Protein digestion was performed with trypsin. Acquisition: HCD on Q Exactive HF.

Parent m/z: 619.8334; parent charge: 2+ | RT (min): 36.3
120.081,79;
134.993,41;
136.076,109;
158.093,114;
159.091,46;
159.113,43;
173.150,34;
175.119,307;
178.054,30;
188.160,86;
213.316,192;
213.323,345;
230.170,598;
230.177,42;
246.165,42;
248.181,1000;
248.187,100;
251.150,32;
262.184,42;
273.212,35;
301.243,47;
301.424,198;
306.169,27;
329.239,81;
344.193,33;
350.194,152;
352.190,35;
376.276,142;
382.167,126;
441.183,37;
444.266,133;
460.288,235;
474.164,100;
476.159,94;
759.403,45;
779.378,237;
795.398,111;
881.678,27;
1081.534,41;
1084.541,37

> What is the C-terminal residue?
R (arginine).

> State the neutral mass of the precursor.
Evaluating 2 × (m/z − 1.00728) gives 1237.652 Da.

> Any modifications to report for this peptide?
Modified: yes (a TMT 6/10/11-plex tag on the N-terminus).

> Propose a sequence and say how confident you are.
(+229.16)-VDYGDVSVR
How sure: 0.98
Runners-up: none close

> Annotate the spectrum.
175.12 y1+
460.29 y4+
795.40 y7+
329.24 b1+
444.27 b2+
779.38 b5+
158.09 y1-NH3+
344.19 y3-NH3+
301.24 a1+
136.08 immonium Y
230.17 whole tag